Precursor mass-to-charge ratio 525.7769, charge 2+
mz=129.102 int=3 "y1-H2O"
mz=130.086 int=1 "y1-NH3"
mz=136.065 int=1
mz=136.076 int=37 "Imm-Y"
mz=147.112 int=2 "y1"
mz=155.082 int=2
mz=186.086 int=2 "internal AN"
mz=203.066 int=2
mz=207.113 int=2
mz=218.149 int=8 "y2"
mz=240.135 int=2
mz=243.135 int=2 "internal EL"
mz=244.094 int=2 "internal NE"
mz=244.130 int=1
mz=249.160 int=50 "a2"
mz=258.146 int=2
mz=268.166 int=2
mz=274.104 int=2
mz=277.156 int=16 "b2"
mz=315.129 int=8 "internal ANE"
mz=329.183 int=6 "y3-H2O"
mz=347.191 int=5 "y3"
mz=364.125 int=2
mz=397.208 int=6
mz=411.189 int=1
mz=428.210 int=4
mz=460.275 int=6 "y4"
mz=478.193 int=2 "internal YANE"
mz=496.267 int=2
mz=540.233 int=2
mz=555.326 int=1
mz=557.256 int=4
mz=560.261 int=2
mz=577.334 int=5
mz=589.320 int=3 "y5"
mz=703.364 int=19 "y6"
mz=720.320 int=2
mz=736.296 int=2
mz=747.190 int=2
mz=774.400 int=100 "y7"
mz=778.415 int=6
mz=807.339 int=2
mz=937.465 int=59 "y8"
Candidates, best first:
1. IYANELEAK (99%)
Elemental formula: C47H75N11O16
Theoretical neutral mass: 1049.5393 Da
Mass error: -0.1 ppm
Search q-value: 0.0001
Stretches of unproven order: none

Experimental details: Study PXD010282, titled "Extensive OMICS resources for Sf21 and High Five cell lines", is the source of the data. The study's record names Spodoptera frugiperda and Trichoplusia ni. Sample details: strain: High Five; material: cells; extract: tryptic peptides, high pH reversed-phase prefractionated; method: MaxQuant Andromeda peak list, HCD FTMS. Proteolysis was carried out with trypsin. Note that fragments of known charge are reported as if singly charged.